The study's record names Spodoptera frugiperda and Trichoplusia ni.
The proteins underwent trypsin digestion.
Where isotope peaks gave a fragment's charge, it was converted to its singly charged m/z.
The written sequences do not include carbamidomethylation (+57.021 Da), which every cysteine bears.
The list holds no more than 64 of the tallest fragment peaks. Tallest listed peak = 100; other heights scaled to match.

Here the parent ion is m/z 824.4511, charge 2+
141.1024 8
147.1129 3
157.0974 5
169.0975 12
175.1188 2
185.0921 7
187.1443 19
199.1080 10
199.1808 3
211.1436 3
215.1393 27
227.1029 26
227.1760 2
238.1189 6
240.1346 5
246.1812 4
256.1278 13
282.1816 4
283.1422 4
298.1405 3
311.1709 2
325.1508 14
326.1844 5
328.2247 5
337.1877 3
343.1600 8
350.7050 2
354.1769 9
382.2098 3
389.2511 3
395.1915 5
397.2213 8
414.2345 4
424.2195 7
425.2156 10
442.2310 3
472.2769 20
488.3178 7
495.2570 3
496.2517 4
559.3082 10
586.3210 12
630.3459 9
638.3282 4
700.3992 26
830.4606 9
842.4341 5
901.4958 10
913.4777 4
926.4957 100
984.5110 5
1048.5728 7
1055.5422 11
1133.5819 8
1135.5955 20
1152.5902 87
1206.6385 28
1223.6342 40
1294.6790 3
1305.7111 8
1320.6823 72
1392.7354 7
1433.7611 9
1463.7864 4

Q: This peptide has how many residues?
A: 15 residues in total.

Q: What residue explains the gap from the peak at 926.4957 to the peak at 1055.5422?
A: A residue mass of 129.0426, that of glutamate (E), matches the observed gap of 129.0465.

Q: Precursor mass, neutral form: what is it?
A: With 1.00728 as the proton mass, (m/z − 1.00728) × 2 = 1646.888 Da.

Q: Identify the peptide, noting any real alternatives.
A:
- TLLPAPEPEPDVTLR: very high, 99%

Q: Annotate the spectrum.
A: 926.50: y8, 1152.59: y10, 1320.68: y12, 1223.63: y11, 215.14: b2, 700.40: y6, 227.10: internal PE, 187.14: a2, 169.10: internal PA, 586.32: y5-NH3, 1055.54: y9, 199.11: internal PE-CO, 1433.76: y13, 141.10: internal PA-CO, 488.32: y4, 395.19: internal PAPE, 328.22: b3, 282.18: internal LPA, 389.25: y3, 199.18: internal LL-CO, 298.14: internal APE, 211.14: internal LP, 227.18: internal LL, 175.12: y1